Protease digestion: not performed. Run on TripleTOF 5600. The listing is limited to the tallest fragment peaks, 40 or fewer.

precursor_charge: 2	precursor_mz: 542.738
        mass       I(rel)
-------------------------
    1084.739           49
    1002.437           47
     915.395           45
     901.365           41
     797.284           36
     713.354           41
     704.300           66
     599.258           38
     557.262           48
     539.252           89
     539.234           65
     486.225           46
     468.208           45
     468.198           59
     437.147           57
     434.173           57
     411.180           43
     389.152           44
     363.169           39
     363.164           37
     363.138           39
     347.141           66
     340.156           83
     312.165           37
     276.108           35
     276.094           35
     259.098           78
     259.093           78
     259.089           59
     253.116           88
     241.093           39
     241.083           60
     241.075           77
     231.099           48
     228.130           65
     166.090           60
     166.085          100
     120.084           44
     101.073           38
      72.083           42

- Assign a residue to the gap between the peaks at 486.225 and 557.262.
  Here the gap is 71.037, a match for alanine (A) with its residue mass of 71.037.

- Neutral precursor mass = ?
  Result 1083.461 Da; calc: (m/z − 1.00728) × 2.

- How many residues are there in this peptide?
  Number of residues: 9.

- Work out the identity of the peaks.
  166.085 y(1) +F; 253.116 y(2) +S; 599.258 y(5) +AM(ox)Q; 259.093 b(2) +EE; 486.225 b(4) +VQ; 557.262 b(5) +A; 704.300 b(6) +M(ox); 363.164 y(3)-H2O; 241.083 b(2)-H2O; 340.156 b(3)-H2O; 468.208 b(4)-H2O; 539.252 b(5)-H2O; 901.365 b(8)-H2O; 231.099 a(2); 347.141 int(QAM(ox)); 363.138 int(M(ox)QS); 434.173 int(AM(ox)QS); 72.083 immonium V; 101.073 immonium Q; 120.084 immonium F

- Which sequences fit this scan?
  EEVQAM(ox)QSF
Estimated probability: 0.99

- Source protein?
  E3 ubiquitin-protein ligase HUWE1 (HUWE1, Q7Z6Z7), residues 733 to 741.

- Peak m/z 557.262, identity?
  The ion observed at m/z 557.262 is b(5). It represents the first 5 residues (EEVQA), charge 1+.

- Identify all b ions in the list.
  b2, b4, b5 and b6.

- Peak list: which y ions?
  y1, y2 and y5.